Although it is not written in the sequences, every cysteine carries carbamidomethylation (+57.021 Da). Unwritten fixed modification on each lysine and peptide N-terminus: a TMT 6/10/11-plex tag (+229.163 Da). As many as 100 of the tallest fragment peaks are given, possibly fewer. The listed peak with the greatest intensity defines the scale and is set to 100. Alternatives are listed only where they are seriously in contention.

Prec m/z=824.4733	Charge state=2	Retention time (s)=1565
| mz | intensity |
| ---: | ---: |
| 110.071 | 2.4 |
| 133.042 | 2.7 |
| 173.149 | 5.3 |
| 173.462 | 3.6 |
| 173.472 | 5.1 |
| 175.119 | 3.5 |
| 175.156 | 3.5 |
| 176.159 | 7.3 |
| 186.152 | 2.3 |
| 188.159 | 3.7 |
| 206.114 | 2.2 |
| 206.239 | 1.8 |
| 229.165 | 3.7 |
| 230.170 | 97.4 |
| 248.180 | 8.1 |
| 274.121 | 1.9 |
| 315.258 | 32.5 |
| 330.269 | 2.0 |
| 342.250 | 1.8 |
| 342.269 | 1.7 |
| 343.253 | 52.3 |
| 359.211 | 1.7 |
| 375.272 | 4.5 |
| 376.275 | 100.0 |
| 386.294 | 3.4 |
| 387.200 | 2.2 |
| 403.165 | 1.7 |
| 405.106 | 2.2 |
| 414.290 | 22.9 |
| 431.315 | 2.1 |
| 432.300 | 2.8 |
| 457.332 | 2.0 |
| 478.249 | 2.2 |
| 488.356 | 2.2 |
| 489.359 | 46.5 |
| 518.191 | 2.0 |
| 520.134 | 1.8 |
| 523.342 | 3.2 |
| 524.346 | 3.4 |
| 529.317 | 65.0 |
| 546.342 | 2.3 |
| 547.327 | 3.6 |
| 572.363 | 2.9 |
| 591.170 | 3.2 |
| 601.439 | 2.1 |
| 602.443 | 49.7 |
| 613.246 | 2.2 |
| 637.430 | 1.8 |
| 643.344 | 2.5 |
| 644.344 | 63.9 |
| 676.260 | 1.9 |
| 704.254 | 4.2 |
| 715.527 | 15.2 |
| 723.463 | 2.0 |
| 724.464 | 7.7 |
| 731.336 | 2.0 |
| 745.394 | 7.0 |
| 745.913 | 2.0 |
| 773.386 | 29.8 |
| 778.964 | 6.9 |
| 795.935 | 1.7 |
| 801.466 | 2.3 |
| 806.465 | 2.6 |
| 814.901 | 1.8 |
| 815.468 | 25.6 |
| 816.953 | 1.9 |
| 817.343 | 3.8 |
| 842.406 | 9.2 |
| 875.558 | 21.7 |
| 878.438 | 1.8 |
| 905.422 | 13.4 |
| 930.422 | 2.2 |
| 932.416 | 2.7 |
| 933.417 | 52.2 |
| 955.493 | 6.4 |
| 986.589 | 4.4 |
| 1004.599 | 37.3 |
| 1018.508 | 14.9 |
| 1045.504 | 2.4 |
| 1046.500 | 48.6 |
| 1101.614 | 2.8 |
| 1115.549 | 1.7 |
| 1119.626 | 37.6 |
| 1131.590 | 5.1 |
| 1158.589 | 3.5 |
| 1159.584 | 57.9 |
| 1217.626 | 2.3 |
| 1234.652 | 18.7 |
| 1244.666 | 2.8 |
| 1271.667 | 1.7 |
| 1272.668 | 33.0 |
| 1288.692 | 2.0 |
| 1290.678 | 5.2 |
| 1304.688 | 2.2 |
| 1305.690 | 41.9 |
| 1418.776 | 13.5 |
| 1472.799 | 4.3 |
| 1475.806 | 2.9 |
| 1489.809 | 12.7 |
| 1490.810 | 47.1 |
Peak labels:
y1 +K: 376.28
y2 +I: 489.36
y3 +L: 602.44
y4 +I: 715.53
y5 +C: 875.56
y6 +E: 1004.60
y7 +D: 1119.63
y8 +D: 1234.65
y9 +A: 1305.69
b1 +I: 343.25
b2 +A: 414.29
b3 +D: 529.32
b4 +D: 644.34
b5 +E: 773.39
b6 +C: 933.42
b7 +I: 1046.50
b8 +L: 1159.58
b9 +I: 1272.67
y6-H2O: 986.59
y7-H2O: 1101.61
y8-NH3: 1217.63
a1: 315.26
a2: 386.29
a5: 745.39
a6: 905.42
a7: 1018.51
a8: 1131.59
a9: 1244.67
prec-H2O^2: 815.47
int CI: 274.12
int ECI: 403.17
int DEC: 405.11
int DECI: 518.19
int DDEC: 520.13
imm. C(cam): 133.04
tag ion: 230.17
Rank 1: IADDECILIK
Conf.: 0.99
Modified residues: only the fixed ones
Formula: C67[13C]8H128N14[15N]2O22S
Theoretical neutral mass: 1646.9319 Da
Error: +0.1 ppm
Cleavages seen: 9 of 9
Taxon: Chaetomium thermophilum
Observed mass: 1646.932 Da
Stretches of unproven order: none

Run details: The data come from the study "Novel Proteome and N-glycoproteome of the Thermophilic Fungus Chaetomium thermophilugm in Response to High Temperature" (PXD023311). Source species: Thermochaetoides thermophila. Sample conditions: strain: CGMCC 3.17990; material: mycelium; medium: CCM medium; time: 3 days growth; temperature: 30, 50 and 55 °C mixed in one TMT set; fraction: 10. Digestion was done with trypsin. Instrument used: Q Exactive Plus. Fragmentation used: HCD.